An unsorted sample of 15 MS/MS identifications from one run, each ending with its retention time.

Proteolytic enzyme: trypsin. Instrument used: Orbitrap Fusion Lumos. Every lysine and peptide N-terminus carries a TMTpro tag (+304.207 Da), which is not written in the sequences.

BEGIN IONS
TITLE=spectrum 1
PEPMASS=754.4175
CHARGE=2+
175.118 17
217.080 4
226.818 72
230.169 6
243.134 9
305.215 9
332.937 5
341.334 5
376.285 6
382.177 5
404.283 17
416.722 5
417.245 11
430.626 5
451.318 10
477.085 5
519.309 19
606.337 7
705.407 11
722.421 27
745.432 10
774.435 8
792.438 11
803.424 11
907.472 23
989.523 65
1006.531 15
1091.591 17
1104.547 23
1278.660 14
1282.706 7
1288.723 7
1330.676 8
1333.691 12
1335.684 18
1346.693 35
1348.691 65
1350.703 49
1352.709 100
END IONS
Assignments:
y1	175.118
cleaved tag	305.215
a1	376.285
b1	404.283
y3	417.245
b2	519.309
b3	606.337
b4	705.407
b5-H2O	774.435
b5	792.438
y7	803.424
y9	989.523
b8	1091.591
y10	1104.547
Candidate: VDSVSLGEIER
ID confidence: 99%
Elution time: 63.7 minutes

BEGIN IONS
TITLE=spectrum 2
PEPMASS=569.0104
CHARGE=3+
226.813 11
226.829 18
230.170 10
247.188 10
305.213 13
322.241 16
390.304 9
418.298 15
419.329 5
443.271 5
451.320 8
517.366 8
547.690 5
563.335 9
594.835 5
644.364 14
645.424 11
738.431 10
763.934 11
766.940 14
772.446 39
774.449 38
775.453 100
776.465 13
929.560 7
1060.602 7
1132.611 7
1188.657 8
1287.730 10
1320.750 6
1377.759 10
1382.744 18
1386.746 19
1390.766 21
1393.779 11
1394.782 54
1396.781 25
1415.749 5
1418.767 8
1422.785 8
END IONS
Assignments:
cleaved tag	305.213
a1	390.304
b1	418.298
b2	517.366
precursor-NH3³⁺	563.335
y7²⁺	594.835
y8²⁺	644.364
b3	645.424
b4	776.465
y5	929.560
y6	1060.602
y7	1188.657
y8	1287.730
Candidate: IVQMHANKR
ID confidence: 99%
Elution time: 42.0 minutes

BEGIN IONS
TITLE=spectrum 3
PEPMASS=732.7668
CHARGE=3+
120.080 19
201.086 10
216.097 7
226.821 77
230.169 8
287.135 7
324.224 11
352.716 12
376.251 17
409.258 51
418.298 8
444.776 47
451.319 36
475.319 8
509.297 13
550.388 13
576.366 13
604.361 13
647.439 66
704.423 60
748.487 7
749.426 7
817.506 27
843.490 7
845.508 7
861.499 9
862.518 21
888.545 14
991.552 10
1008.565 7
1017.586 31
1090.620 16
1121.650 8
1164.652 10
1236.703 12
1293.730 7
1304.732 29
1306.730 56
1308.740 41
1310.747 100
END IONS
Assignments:
immonium F	120.080
internal-AE	201.086
internal-NT	216.097
internal-SAQ	287.135
y3²⁺	324.224
b1	418.298
y1	451.319
y2	550.388
b3	576.366
y3	647.439
b4	704.423
y4	748.487
b5	817.506
y5-NH3	845.508
b6	888.545
b7	1017.586
b8	1164.652
y9	1308.740
Candidate: ISAQLAEFVANTPVK
ID confidence: 99%
Probable second peptide in the scan: AVEIGSFLLGR (2+), giving b2 475.319, b3 604.361, y7 749.426, b6 861.499, y9 991.552, b7 1008.565, y10 1090.620, b8 1121.650
Elution time: 87.3 minutes

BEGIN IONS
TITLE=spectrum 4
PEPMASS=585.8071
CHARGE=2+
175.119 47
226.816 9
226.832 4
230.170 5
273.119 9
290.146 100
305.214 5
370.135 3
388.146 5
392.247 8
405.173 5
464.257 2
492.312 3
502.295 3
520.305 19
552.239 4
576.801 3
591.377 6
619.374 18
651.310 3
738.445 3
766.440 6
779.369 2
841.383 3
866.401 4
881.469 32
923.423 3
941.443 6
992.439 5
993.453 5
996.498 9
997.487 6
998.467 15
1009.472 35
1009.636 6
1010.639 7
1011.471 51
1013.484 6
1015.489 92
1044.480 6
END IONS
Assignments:
y1	175.119
y2-NH3	273.119
y2	290.146
cleaved tag	305.214
y3-NH3	388.146
b1	392.247
y3	405.173
a2	492.312
b2-H2O	502.295
b2	520.305
y4	552.239
precursor-H2O²⁺	576.801
a3	591.377
b3	619.374
y5	651.310
a4	738.445
b4	766.440
y6	779.369
b5	881.469
b6	996.498
Candidate: SQVFDDR
ID confidence: 99%
Elution time: 42.4 minutes

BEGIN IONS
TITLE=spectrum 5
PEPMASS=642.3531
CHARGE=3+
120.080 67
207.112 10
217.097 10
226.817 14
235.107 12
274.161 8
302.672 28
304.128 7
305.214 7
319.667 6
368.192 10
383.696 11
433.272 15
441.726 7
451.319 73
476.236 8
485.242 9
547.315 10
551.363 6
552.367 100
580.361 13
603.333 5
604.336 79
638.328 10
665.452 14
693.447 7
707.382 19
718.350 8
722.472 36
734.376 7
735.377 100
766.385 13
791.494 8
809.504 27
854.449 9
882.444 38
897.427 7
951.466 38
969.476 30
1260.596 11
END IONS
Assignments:
immonium F	120.080
internal-FS-CO	207.112
internal-FS-H2O	217.097
internal-FS	235.107
cleaved tag	305.214
b1	433.272
y1	451.319
b2	547.315
y2	552.367
b3	604.336
y3	665.452
a4	707.382
b4-NH3	718.350
y4	722.472
b4	735.377
y5-H2O	791.494
y5	809.504
a5	854.449
b5	882.444
b6-H2O	951.466
b6	969.476
b9	1260.596
Candidate: QNGMFSFSGLTK
ID confidence: 99%
Elution time: 80.5 minutes

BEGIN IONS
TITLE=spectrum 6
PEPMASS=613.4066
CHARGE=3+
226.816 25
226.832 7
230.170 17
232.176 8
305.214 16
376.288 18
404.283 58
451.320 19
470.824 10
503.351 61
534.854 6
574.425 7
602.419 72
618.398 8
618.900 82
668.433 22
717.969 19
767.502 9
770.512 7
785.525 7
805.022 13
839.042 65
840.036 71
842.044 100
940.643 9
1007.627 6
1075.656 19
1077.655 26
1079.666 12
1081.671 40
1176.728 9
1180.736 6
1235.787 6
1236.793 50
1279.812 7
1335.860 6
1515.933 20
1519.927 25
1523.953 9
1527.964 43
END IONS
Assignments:
cleaved tag	305.214
a1	376.288
b1	404.283
y1	451.320
y3²⁺	470.824
b2	503.351
y4²⁺	534.854
a3	574.425
b3	602.419
y6²⁺	618.900
y7²⁺	668.433
y8²⁺	717.969
b5	770.512
y3	940.643
y6	1236.793
y7	1335.860
Candidate: VVVPAQGKK
ID confidence: 99%
Elution time: 52.0 minutes

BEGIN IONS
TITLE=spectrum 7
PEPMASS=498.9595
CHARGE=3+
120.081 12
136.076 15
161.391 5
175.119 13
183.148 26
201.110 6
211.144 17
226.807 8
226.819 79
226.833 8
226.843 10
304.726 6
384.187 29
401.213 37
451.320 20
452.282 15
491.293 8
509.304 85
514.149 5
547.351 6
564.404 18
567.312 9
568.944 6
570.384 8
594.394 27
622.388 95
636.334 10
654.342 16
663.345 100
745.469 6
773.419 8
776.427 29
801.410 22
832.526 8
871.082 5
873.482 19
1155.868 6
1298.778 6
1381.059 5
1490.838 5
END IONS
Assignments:
immonium F	120.081
immonium Y	136.076
y1	175.119
internal-LP-CO	183.148
y3²⁺	201.110
internal-LP	211.144
y3-NH3	384.187
y3	401.213
b1	452.282
b2-H2O	491.293
b2	509.304
a3	594.394
b3	622.388
y5	663.345
y6	776.427
b5	832.526
y7	873.482
Candidate: FGLPIYVPER
ID confidence: 99%
Elution time: 84.6 minutes

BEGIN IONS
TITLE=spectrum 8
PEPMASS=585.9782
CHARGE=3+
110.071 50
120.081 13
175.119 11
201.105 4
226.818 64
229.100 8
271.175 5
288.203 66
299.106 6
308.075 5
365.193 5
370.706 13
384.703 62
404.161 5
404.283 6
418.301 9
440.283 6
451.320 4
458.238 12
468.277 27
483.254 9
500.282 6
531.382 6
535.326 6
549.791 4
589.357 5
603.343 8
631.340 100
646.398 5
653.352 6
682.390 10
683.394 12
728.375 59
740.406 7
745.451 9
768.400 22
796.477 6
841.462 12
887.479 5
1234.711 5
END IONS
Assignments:
immonium H	110.071
immonium F	120.081
y1	175.119
internal-PM-CO	201.105
internal-PM	229.100
y2-NH3	271.175
y2	288.203
b3²⁺	384.703
a1	440.283
b4²⁺	458.238
b1	468.277
y4-NH3	483.254
y4	500.282
a2	603.343
b2	631.340
y6	728.375
a3	740.406
b3	768.400
y7	841.462
Candidate: YYHFIPMPDLR
ID confidence: 99%
Elution time: 80.3 minutes

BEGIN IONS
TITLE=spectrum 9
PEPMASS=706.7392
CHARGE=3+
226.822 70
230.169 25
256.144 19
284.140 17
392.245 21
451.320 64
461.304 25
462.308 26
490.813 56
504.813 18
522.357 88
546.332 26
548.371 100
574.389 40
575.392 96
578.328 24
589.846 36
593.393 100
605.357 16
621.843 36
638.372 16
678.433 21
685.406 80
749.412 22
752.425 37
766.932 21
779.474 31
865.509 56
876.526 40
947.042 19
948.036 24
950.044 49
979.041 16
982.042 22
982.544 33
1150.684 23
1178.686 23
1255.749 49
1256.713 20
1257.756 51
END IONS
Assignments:
y1	451.320
b6²⁺	504.813
y2	522.357
b7²⁺	578.328
y3	593.393
b8²⁺	621.843
precursor-CH4SO³⁺	685.406
y4	779.474
y5	876.526
b8-CH4SO	1178.686
Candidate: RYLGTIM[Oxidation]SPWAAK
ID confidence: 99%
Elution time: 69.5 minutes

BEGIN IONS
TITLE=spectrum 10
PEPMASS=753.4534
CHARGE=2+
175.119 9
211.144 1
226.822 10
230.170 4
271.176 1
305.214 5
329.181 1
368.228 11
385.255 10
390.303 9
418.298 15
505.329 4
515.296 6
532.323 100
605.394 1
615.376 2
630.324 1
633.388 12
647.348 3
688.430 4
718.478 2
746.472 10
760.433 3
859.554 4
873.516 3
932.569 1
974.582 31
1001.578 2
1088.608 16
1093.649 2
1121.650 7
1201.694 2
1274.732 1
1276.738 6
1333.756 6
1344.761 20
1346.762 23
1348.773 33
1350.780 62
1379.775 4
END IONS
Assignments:
y1	175.119
internal-PL	211.144
y2-NH3	271.176
cleaved tag	305.214
internal-SQI	329.181
y3-NH3	368.228
y3	385.255
a1	390.303
b1	418.298
b2	505.329
y4-NH3	515.296
y4	532.323
a3	605.394
b3-H2O	615.376
y5-NH3	630.324
b3	633.388
y5	647.348
a4	718.478
b4	746.472
y6	760.433
b5	859.554
y7	873.516
b6	974.582
y8	1001.578
y9	1088.608
a7	1093.649
b7	1121.650
Candidate: ISQILDFPLR
ID confidence: 99%
Elution time: 89.0 minutes

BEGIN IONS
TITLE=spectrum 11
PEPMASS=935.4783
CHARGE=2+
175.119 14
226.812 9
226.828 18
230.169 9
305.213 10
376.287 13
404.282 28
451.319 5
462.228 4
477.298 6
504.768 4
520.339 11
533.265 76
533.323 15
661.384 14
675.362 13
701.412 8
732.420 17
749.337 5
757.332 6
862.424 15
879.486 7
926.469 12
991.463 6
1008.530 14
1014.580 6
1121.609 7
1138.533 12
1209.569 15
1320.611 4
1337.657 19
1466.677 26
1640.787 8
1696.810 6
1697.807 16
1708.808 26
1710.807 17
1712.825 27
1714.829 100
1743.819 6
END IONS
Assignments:
y1	175.119
cleaved tag	305.213
a1	376.287
b1	404.282
y4	462.228
y5	533.265
b2	533.323
b3	661.384
b4	732.420
y7	749.337
y8	862.424
b5	879.486
precursor-H2O²⁺	926.469
y9	991.463
b6	1008.530
b7	1121.609
y10	1138.533
y11	1209.569
y12-NH3	1320.611
y13	1466.677
Candidate: VEQAFELTDASAER
ID confidence: 99%
Elution time: 68.3 minutes

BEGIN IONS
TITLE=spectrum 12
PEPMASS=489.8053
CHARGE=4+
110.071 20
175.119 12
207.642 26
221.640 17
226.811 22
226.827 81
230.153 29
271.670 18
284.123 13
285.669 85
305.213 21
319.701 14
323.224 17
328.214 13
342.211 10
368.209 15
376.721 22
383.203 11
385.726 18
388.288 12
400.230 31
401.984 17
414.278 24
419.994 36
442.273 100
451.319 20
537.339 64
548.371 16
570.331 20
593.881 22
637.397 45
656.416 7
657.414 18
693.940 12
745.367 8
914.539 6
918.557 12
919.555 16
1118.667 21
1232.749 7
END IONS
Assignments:
immonium H	110.071
y1	175.119
b1²⁺	221.640
b2²⁺	285.669
cleaved tag	305.213
b3²⁺	342.211
b4-H2O²⁺	376.721
y4-NH3	383.203
b4²⁺	385.726
y4	400.230
a1	414.278
b1	442.273
y8²⁺	537.339
b2	570.331
y9²⁺	593.881
y10²⁺	637.397
y11²⁺	693.940
Candidate: HQLSIGALKPGAR
ID confidence: 99%
Elution time: 55.5 minutes

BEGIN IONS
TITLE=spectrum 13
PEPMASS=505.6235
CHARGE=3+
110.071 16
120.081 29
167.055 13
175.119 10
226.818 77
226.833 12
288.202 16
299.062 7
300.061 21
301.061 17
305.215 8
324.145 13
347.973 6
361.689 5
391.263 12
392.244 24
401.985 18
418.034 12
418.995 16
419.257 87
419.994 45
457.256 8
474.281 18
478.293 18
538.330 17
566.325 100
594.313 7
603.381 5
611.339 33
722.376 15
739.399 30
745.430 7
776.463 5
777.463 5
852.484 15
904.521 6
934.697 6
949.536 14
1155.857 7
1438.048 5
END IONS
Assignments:
immonium H	110.071
immonium F	120.081
y1	175.119
y2	288.202
cleaved tag	305.215
internal-HW	324.145
y5-NH3²⁺	361.689
a1	391.263
b1	419.257
y3-NH3	457.256
y3	474.281
a2	538.330
b2	566.325
y4-NH3	594.313
y4	611.339
y5-NH3	722.376
y5	739.399
b4	776.463
b4+i	777.463
y6	852.484
b5	904.521
y7	949.536
Candidate: NFPLQHWLR
ID confidence: 99%
Elution time: 74.7 minutes

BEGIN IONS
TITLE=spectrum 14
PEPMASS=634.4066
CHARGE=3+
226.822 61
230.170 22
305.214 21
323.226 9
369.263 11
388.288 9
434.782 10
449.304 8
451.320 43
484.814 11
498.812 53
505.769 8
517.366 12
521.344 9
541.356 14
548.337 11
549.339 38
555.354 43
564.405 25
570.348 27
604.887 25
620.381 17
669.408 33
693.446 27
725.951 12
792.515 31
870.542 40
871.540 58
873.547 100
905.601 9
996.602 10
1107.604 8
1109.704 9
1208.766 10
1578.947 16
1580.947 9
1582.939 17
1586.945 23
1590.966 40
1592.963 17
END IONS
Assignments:
cleaved tag	305.214
b1²⁺	369.263
b2²⁺	434.782
y1	451.320
b3²⁺	498.812
b4²⁺	555.354
y2	564.405
b5²⁺	604.887
b6²⁺	669.408
y3	693.446
b7²⁺	725.951
y4	792.515
y5	905.601
b4	1109.704
b5	1208.766
Candidate: KMQIVELK
ID confidence: 99%
Elution time: 67.8 minutes

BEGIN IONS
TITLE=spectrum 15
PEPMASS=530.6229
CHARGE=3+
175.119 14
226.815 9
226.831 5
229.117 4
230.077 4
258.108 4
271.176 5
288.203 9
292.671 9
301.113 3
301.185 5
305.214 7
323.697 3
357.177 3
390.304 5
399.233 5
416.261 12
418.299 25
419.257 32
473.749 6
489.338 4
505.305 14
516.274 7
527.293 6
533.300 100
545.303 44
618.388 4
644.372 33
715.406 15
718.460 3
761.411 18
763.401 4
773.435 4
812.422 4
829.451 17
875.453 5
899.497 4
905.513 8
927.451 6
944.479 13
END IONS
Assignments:
y1	175.119
internal-LD	229.117
internal-DN	230.077
internal-EQ	258.108
y2-NH3	271.176
y2	288.203
internal-DNA	301.113
cleaved tag	305.214
internal-VEQ	357.177
y3-NH3	399.233
y3	416.261
b1	419.257
a2	505.305
b2-NH3	516.274
y4-H2O	527.293
b2	533.300
y4	545.303
a3	618.388
y5	644.372
y6	715.406
b4	761.411
y7-NH3	812.422
y7	829.451
b5	875.453
y8-NH3	927.451
y8	944.479
Candidate: NNLDNAVEQLR
ID confidence: 99%
Elution time: 58.8 minutes